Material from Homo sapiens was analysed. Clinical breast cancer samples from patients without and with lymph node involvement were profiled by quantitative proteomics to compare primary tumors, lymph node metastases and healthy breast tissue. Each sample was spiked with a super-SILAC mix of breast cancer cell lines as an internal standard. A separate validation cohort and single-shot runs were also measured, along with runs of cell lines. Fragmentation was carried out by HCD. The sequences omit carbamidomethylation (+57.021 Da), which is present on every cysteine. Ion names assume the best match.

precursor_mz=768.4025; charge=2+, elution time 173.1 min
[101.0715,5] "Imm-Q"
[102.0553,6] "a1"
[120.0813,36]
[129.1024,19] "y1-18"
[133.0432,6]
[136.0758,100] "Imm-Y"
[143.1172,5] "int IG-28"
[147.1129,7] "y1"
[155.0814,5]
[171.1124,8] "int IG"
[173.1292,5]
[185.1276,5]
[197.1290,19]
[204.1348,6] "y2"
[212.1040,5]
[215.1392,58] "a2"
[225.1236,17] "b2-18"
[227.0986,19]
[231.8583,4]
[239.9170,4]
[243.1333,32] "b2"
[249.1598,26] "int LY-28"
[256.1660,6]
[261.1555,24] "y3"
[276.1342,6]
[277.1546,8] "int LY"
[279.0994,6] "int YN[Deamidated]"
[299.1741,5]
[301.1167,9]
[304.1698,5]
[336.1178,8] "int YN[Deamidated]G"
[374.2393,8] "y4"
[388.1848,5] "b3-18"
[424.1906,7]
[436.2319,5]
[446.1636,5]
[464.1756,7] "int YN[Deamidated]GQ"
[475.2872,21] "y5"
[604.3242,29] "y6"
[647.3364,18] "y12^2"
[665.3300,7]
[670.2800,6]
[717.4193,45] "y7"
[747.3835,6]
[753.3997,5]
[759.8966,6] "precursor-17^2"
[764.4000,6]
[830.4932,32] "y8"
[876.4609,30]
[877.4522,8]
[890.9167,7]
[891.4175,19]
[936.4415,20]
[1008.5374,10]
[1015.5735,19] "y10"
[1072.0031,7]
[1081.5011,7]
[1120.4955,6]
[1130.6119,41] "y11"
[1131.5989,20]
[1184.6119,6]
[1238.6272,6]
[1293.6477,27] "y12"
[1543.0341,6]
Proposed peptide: ELYN[Deamidated]GQILETIGGK, near certain, 99%
Modified residues: deamidation on N4 | Molecular formula: C68H110N16O24 | Precursor mass error: +1.7 ppm | Explained intensity: 64% | Bonds covered: 11 of 13 | Protein match: Periostin (POSTN, Q15063) | Order not shown by the fragments: E1-L2, G5-Q6